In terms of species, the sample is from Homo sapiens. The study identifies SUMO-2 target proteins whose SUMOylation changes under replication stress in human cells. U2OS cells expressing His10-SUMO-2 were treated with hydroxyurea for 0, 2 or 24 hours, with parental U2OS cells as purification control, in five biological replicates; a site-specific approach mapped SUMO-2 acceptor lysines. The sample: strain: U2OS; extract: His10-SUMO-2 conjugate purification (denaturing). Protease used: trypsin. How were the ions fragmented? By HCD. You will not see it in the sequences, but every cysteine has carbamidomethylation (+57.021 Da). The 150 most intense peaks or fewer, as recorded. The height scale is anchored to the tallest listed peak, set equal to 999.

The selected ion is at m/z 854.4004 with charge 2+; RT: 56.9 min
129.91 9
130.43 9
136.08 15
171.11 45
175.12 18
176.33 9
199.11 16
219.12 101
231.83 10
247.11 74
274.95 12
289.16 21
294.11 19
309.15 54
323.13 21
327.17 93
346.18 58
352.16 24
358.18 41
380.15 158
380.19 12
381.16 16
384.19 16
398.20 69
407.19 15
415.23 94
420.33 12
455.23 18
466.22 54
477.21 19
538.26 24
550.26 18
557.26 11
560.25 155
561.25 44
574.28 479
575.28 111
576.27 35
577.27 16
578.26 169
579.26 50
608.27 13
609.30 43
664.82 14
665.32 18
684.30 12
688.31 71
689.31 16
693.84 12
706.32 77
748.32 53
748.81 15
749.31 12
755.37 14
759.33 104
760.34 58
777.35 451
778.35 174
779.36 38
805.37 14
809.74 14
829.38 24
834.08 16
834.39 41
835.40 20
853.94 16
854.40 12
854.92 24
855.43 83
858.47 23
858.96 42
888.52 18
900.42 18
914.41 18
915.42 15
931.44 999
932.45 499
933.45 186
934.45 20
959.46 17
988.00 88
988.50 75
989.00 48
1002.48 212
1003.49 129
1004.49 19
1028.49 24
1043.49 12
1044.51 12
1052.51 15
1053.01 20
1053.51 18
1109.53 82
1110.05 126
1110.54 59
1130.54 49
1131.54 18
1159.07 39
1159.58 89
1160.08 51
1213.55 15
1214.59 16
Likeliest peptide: (-17.03)-QGPGGPTQAPPYPGMNR
Confidence in the match: secure
PTMs: cyclisation to pyroglutamate on the N-terminus
Elemental formula: C74H110N22O23S
Mass error: +1.6 ppm
From protein: AT-rich interactive domain-containing protein 1B (ARID1B, Q8NFD5)
Position in protein: 1549-1565
Protein's organism: Homo sapiens
Peak assignments:
* 931.44 = y8
* 932.45 = y8 isotope
* 574.28 = y5
* 777.35 = b9
* 1002.48 = y9
* 933.45 = y8 2nd isotope
* 778.35 = b9 isotope
* 578.26 = b7
* 380.15 = b5
* 560.25 = b7-H2O
* 1003.49 = y9 isotope
* 575.28 = y5 isotope
* 759.33 = b9-H2O
* 327.17 = internal PTQ
* 706.32 = b8
* 688.31 = b8-H2O
* 398.20 = internal PTQA
* 760.34 = b9-H2O isotope
* 309.15 = internal PGGP
* 466.22 = y8++
* 579.26 = b7 isotope
* 1130.54 = y10
* 171.11 = internal PT-CO
* 561.25 = b7-H2O isotope
* 358.18 = internal PPY
* 834.39 = y7
* 779.36 = b9 2nd isotope
* 538.26 = internal PGGPTQ
* 352.16 = a5
* 323.13 = b4
* 289.16 = y2
* 934.45 = y8 3rd isotope
* 835.40 = y7 isotope
* 1004.49 = y9 2nd isotope
* 477.21 = b6
* 914.41 = y8-NH3
* 455.23 = internal PPYP
* 550.26 = a7
* 665.32 = y12++ isotope
* 1131.54 = y10 isotope
* 175.12 = y1
* 199.11 = internal PT
* 381.16 = b5 isotope
* 384.19 = internal GPTQ
* 689.31 = b8-H2O isotope
* 136.08 = immonium Y
* 915.42 = y8-NH3 isotope
* 664.82 = y12++
* 854.40 = parent++